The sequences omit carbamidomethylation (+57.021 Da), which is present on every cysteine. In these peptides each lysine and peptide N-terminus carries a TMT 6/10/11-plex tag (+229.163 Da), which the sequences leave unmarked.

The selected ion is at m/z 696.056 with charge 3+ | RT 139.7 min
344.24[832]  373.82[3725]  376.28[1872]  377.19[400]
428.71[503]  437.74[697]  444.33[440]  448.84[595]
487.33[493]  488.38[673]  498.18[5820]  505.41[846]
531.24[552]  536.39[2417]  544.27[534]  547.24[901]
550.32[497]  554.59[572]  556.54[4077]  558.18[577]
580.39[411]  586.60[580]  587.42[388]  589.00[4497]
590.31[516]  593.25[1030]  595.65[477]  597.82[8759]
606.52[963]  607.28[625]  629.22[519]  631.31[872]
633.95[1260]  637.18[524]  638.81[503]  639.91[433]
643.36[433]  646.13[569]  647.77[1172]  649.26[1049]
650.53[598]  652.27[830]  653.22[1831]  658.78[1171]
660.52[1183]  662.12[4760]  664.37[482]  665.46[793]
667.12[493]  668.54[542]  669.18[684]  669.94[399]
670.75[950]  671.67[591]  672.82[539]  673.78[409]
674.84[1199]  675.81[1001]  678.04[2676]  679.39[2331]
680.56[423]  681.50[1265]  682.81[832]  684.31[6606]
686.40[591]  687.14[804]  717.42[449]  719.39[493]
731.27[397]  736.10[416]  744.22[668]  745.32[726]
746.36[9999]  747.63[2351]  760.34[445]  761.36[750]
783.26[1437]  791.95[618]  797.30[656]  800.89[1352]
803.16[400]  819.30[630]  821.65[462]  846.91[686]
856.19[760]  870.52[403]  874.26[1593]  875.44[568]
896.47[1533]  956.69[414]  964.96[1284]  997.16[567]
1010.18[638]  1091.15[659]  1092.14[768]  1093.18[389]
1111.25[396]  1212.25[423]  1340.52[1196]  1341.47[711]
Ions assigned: 376.28 y_1 +K | 536.39 y_2 +C | 649.26 y_3 +L | 746.36 y_4 +P | 373.82 y_4++ | 874.26 y_5 +Q | 652.27 y_9++ | 745.32 y_10++ +W | 344.24 b_1 +N | 498.18 b_3 +PG | 783.26 b_5 +VW | 896.47 b_6 +L | 556.54 b_8++ +NT | 1340.52 b_10 +TQ | 670.75 b_10++ | 631.31 y_3-H2O | 547.24 b_8-H2O++ | 597.82 b_9-H2O++ | 662.12 b_10-H2O++ | 377.19 y_1 isotope | 875.44 y_5 isotope | 1341.47 b_10 isotope
Peptide: NPGVWLNTTQPLCK, probability 99%
Molecular formula: C88[13C]8H154N22[15N]2O25S
Theoretical neutral mass: 2085.1447 Da
Cleavages seen: 11 of 13
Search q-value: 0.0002
Measured neutral mass: 2085.146 Da

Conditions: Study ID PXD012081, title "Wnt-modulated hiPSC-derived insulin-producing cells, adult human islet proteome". Organism: Homo sapiens. Recorded for this sample: run type: fraction series; material: hiPSC-derived pancreatic endocrine cells and adult pancreatic islets (mixed in TMT pool); extract: basic pH reversed-phase peptide fraction. The protease used was trypsin. Mass spectrometer: Orbitrap Fusion. Fragmentation method: CID. Fragment m/z values are accurate only to about 0.5.